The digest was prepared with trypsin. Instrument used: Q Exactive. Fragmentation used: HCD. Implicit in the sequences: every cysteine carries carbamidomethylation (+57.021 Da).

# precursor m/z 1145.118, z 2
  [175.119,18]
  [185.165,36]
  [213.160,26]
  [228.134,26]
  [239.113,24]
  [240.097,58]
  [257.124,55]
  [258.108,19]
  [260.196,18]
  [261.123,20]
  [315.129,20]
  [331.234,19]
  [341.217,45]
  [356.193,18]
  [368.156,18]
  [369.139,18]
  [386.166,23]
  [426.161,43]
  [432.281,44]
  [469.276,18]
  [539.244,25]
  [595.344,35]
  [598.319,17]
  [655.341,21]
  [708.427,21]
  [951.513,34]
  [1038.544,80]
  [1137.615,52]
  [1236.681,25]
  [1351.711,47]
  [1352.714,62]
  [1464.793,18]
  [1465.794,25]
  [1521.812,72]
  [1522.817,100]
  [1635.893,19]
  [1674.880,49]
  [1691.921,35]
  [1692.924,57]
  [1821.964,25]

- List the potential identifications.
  {"IVQQEGLGLDVVSGGELYTAIK": "99%"}

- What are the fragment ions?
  [(185.165, "a2"), (213.160, "b2"), (228.134, "internal VQ"), (240.097, "internal QE-18"), (257.124, "internal QQ"), (258.108, "internal QE"), (260.196, "y2"), (315.129, "internal QEG"), (331.234, "y3"), (341.217, "b3"), (356.193, "internal VQQ"), (368.156, "internal QQE-18"), (386.166, "internal QQE"), (432.281, "y4"), (469.276, "b4"), (595.344, "y5"), (598.319, "b5"), (655.341, "b6"), (708.427, "y6"), (951.513, "y9"), (1038.544, "y10"), (1137.615, "y11"), (1236.681, "y12"), (1351.711, "y13"), (1352.714, "y13 isotope"), (1464.793, "y14"), (1465.794, "y14 isotope"), (1521.812, "y15"), (1522.817, "y15 isotope"), (1674.880, "y17-17"), (1691.921, "y17"), (1692.924, "y17 isotope")]

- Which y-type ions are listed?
  y2, y3, y4, y5, y6, y9, y10, y11, y12, y13, y14, y15 and y17.

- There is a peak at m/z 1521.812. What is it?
  The identity of the m/z 1521.812 peak is y15: the last 15 residues (GLDVVSGGELYTAIK), charge 1+.

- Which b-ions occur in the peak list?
  b2, b3, b4, b5 and b6.